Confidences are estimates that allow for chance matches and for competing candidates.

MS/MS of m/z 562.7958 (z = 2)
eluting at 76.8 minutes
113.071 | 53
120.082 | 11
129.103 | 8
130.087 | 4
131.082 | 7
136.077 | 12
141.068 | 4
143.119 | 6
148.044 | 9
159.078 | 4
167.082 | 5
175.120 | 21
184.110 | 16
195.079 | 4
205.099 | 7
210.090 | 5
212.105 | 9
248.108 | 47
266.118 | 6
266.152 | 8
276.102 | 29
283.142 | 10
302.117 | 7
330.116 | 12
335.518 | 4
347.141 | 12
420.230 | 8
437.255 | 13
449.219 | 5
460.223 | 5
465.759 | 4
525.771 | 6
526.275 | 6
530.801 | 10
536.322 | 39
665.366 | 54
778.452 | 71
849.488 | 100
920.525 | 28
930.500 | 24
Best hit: [Carbamidomethyl]-M[Oxidation]AALEVYVR, 0.90
Cleavages seen: 7 of 8; Source protein: Acetyl-CoA carboxylase 1 (ACACA, Q13085); Organism: Homo sapiens; Neutral mass: 1123.577 Da; Order not shown by the fragments: Y7-V8
Identified fragments:
136.08 → imm. Y
175.12 → y1
212.11 → b2-CH4SO
248.11 → a2
276.10 → b2
283.14 → b3-CH4SO
347.14 → b3
420.23 → y3-NH3
437.26 → y3
460.22 → b4
536.32 → y4
665.37 → y5
778.45 → y6
849.49 → y7
920.53 → y8

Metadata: Organism: Homo sapiens. Experimental condition: material: RNA pull-down eluate; treatment: bait: biotinylated antisense HILPS RNA (control). Protease for the digest: trypsin. Note that the data were acquired on Q Exactive with HCD fragmentation.